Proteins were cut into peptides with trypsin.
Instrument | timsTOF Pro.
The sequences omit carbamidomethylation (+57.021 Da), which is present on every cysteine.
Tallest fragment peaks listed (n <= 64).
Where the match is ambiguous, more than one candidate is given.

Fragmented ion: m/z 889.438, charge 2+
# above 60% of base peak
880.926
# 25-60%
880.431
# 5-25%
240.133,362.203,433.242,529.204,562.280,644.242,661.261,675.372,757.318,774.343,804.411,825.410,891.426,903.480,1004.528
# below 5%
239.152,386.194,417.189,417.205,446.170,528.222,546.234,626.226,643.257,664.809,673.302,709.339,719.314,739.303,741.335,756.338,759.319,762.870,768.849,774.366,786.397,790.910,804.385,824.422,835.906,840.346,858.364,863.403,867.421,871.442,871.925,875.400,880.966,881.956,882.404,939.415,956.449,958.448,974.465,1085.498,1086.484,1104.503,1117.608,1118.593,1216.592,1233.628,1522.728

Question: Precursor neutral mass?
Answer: 1776.861 Da, from (m/z − 1.00728) × 2.

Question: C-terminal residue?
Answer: Lysine, symbol K.

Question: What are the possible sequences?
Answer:
- QKCEDITVELEASQK [0.99]

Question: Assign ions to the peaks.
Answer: 880.926 [parent-NH3++]; 880.431 [parent-H2O++]; 1004.528 [y9]; 675.372 [y6]; 804.411 [y7]; 644.242 [b5-NH3]; 903.480 [y8]; 757.318 [b6-NH3]; 774.343 [b6]; 825.410 [y14++]; 661.261 [b5]; 240.133 [b2-NH3]; 433.242 [y4]; 562.280 [y5]; 362.203 [y3]; 529.204 [b4-NH3]; 1117.608 [y10]; 417.189 [b3]; 756.338 [b6-H2O]; 643.257 [b5-H2O]; 974.465 [b8]; 956.449 [b8-H2O]; 239.152 [b2-H2O]; 858.364 [b7-NH3]; 546.234 [b4]; 875.400 [b7]; 664.809 [b11-NH3++]; 528.222 [b4-H2O]; 786.397 [y7-H2O]; 1216.592 [b10]; 1085.498 [b9-H2O]; 1086.484 [b9-NH3]